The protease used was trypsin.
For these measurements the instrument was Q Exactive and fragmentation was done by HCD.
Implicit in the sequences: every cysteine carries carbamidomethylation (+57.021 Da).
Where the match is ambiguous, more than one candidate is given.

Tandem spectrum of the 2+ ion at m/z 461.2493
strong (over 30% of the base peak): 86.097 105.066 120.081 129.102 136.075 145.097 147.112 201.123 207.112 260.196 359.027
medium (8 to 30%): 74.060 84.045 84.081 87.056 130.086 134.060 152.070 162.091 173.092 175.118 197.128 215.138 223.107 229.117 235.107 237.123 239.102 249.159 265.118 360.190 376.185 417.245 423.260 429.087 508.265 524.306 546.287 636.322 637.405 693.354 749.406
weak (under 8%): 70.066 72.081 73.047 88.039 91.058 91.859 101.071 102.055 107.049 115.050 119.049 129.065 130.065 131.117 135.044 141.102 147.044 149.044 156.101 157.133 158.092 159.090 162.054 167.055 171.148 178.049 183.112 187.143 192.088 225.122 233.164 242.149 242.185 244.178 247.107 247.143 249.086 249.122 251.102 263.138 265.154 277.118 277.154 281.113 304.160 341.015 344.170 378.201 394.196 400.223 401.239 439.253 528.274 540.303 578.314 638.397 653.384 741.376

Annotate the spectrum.
* 74.060 = a1
* 84.045 = imm Q-NH3
* 86.097 = imm L/I
* 101.071 = imm Q
* 120.081 = imm F
* 145.097 = a2
* 158.092 = y1-NH3
* 159.090 = imm W
* 173.092 = b2
* 175.118 = y1
* 344.170 = y2-NH3
* 508.265 = y3
* 636.322 = y4
* 749.406 = y5

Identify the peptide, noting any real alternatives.
- TALQFWR | fairly high, 95%

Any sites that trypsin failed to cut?
No missed sites.

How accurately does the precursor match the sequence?
Calc. m/z 461.2507, error -3.0 ppm.

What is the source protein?
ATP-dependent permease PDR12 (PDR12, Q02785), residues 1168 to 1174.